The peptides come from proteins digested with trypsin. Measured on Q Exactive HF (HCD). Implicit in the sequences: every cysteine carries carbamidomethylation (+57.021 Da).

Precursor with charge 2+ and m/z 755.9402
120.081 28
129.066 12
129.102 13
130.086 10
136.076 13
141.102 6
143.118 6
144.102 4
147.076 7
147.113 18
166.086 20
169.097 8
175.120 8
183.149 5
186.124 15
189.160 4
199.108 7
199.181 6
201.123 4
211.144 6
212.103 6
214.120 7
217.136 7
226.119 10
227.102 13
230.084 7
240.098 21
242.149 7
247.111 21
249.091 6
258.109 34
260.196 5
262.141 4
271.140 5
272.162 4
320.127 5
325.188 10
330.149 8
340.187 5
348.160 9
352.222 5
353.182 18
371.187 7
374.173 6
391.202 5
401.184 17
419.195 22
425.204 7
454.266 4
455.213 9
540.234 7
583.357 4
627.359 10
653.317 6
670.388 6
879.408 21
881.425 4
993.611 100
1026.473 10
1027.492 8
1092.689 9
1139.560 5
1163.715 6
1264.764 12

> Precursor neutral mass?
1509.866 Da. Working: subtract the proton mass 1.00728 from the m/z, then multiply by 2.

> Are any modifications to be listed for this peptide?
Yes, report oxidation on M2.

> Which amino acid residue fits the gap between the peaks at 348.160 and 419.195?
Delta = 71.035; match: alanine (A) (residue mass 71.037).

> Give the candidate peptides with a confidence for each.
- VM[Oxidation]TAVPLLSPTPLR - almost certain, 99%

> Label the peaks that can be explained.
y(1) (175.120) | y(5) (583.357) | y(6) (670.388) | y(9) (993.611) | y(10) (1092.689) | y(11) (1163.715) | y(12) (1264.764) | b(2) (247.111) | b(3) (348.160) | b(4) (419.195) | b(3)-H2O (330.149) | b(4)-H2O (401.184) | b(5)-CH4SO (454.266) | a(4) (391.202) | internal-TAV (272.162) | internal-M[Oxidation]TA (320.127)

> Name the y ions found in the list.
y1, y5, y6, y9, y10, y11 and y12.

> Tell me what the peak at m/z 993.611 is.
Ion y(9) is the peak at m/z 993.611: the last 9 residues (PLLSPTPLR), charge 1+.